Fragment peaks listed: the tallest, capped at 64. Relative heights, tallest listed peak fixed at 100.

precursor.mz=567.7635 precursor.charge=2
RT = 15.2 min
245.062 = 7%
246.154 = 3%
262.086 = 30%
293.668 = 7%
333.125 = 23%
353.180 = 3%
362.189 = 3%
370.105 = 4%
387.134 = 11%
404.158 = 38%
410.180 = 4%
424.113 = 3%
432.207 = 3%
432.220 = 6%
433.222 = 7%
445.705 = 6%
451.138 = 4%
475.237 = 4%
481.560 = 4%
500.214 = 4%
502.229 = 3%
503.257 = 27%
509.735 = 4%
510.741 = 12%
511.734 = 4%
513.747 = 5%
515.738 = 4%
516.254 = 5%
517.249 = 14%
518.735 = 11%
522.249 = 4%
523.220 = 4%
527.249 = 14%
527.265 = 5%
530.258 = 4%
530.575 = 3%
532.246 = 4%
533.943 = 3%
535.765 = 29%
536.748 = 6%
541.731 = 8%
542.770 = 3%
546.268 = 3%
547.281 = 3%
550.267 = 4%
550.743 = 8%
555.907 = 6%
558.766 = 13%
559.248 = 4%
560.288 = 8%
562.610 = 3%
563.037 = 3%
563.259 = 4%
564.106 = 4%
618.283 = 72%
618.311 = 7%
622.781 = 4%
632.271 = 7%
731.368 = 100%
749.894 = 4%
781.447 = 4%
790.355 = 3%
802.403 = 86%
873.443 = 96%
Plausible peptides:
  NM[+15.9949]AALDAADRA (confidence 99%)
Modified residues: oxidation on M2
Formula: C44H75N15O18S
Calculated mass: 1133.5135 Da
Intensity explained: 73%
Bond coverage: 8 of 10
Species: Bos taurus
Precursor neutral mass: 1133.512 Da
Specificity: one end was not made by the enzyme
Marked peaks: 246.154 y2; 432.220 y4; 503.257 y5; 618.283 y6; 731.368 y7; 802.403 y8; 873.443 y9; 510.741 y10++; 262.086 b2; 333.125 b3; 404.158 b4; 517.249 b5; 632.271 b6; 502.229 y10-NH3++; 245.062 b2-NH3; 387.134 b4-NH3; 500.214 b5-NH3; 535.765 precursor-CH4SO++; 558.766 precursor-H2O++; 559.248 precursor-NH3++

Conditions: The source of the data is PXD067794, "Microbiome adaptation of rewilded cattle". Organism of origin: Bos taurus. Proteins were subjected to digestion with trypsin. Spectra from timsTOF Pro.